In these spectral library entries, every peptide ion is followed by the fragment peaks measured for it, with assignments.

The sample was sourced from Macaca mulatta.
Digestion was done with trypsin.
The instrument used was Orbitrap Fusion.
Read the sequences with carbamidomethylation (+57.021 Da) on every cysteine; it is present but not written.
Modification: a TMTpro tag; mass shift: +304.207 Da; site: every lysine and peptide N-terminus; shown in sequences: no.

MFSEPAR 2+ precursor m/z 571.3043
{326.1900, 8} "y3-NH3", {343.2040, 39} "y3", {344.0421, 4}, {420.2680, 6}, {436.2380, 12} "b1",
{451.3250, 14}, {485.2520, 4}, {509.0890, 4}, {531.0591, 6}, {538.8220, 4},
{539.3571, 6}, {541.7490, 8}, {547.2740, 6}, {548.3391, 6}, {550.2861, 8},
{550.9080, 5}, {555.9460, 5}, {556.4041, 16}, {557.0380, 4}, {558.7850, 13},
{559.2770, 11} "y5", {559.7471, 10}, {561.7480, 6}, {562.3620, 26}, {562.8210, 6},
{564.6331, 5}, {564.9630, 5}, {565.3160, 6} "b2-H2O", {583.3110, 4} "b2", {598.8890, 4},
{614.4190, 6}, {630.3460, 4}, {630.8810, 5}, {657.4280, 8}, {670.4490, 7},
{706.3140, 15}, {720.4641, 5}, {721.4700, 11}, {762.2860, 6}, {771.4230, 5},
{775.3691, 5}, {775.8800, 8}, {776.4410, 9}, {776.9150, 6}, {777.9520, 7},
{778.4120, 10}, {778.9510, 8}, {779.3710, 4}, {779.9070, 4}, {781.3920, 9} "b4-H2O",
{799.4030, 100} "b4", {800.4360, 16}, {912.4290, 8}, {967.4860, 18} "b6", {979.4930, 16},
{980.4840, 27}, {981.4670, 31}, {982.5130, 13}, {983.4930, 18}, {984.5090, 21},
{985.5341, 33}, {986.5081, 57}, {987.4920, 34}, {988.4570, 5}
Certainty: 95%